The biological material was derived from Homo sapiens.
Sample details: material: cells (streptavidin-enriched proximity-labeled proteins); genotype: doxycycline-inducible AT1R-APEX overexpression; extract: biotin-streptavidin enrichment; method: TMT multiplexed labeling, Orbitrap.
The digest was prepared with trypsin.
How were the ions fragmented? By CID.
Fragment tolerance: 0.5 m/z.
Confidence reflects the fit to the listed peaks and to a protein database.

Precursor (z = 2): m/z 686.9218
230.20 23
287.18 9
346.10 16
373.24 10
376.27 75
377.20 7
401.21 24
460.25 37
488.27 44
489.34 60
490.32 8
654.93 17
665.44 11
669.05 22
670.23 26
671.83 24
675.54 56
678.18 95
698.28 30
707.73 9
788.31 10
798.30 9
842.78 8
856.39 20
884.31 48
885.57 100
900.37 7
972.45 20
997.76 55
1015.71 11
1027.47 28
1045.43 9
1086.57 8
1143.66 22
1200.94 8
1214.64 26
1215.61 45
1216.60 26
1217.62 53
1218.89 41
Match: [+229.1629]-GNSPLWLK[+229.1629]
Probability correct: 99%
Modifications: a TMT 6/10/11-plex tag on the N-terminus and a TMT 6/10/11-plex tag on K8; Formula: C59[13C]8H107N13[15N]2O15; Precursor error: +0.8 ppm; Matched intensity: 62%; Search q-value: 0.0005; From protein: Protein sidekick-2 (SDK2, Q58EX2); Residues: 1780-1787; Taxon: Homo sapiens; Precursor neutral mass: 1371.829 Da; Residues whose order the peaks leave open: none
Ion assignments:
885.57,y_5
678.18,parent-H2O++
376.27,y_1
489.34,y_2
675.54,y_3
997.76,b_7
884.31,b_6
488.27,b_3
460.25,a_3
698.28,b_5
401.21,b_2
856.39,a_6
972.45,y_6
373.24,a_2
788.31,y_4
287.18,b_1
490.32,y_2 M+1
1086.57,y_7
377.20,y_1 M+1